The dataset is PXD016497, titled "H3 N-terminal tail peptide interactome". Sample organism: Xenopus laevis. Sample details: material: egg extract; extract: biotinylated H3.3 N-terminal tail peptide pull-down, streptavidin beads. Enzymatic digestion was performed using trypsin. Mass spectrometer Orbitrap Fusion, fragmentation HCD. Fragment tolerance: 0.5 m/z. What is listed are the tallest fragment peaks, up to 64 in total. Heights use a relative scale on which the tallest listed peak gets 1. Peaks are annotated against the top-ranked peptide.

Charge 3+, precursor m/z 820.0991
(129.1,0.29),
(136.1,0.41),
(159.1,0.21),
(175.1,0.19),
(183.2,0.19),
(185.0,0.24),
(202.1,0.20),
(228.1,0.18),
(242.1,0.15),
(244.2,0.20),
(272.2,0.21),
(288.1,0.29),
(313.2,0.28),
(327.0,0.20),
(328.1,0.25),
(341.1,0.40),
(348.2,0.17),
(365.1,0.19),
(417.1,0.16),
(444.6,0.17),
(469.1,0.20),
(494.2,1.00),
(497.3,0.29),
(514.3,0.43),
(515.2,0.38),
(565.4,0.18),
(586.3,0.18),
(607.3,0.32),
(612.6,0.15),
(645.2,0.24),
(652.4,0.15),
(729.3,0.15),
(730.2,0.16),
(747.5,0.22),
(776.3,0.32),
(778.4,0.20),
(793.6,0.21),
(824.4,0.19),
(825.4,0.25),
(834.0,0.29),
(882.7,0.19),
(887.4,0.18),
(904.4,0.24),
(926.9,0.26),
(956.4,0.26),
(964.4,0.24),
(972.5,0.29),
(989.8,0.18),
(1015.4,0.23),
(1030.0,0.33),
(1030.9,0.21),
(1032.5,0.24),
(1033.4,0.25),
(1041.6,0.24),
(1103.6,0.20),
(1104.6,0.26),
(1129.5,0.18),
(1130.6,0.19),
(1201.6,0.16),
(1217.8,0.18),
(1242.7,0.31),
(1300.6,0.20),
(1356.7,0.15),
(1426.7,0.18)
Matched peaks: 159.1: a2+, 175.1: y1+, 288.1: y2+, 417.1: y3+, 497.3: b5-H2O+ or y4-NH3+, 514.3: y4+, 565.4: b10++, 645.2: y5+, 730.2: y12++, 776.3: y6+, 778.4: b14++, 887.4: b8+, 904.4: y7+, 972.5: y16++ or a9+, 1015.4: y8-NH3+, 1032.5: y8+, 1103.6: y9+, 1129.5: b10+, 1242.7: b11+, 1426.7: b13+
Interpretation: VSNTLESRLELIAQQMMPEIR (confidence 99%)
Modifications: none; Molecular formula: C104H180N30O34S2; Calculated monoisotopic mass: 2457.2720 Da; Bonds covered: 13 of 20; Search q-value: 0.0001; Protein match: V-type proton ATPase subunit E 1 (atp6v1e1.S, A0A1L8GQM2); Species: Xenopus laevis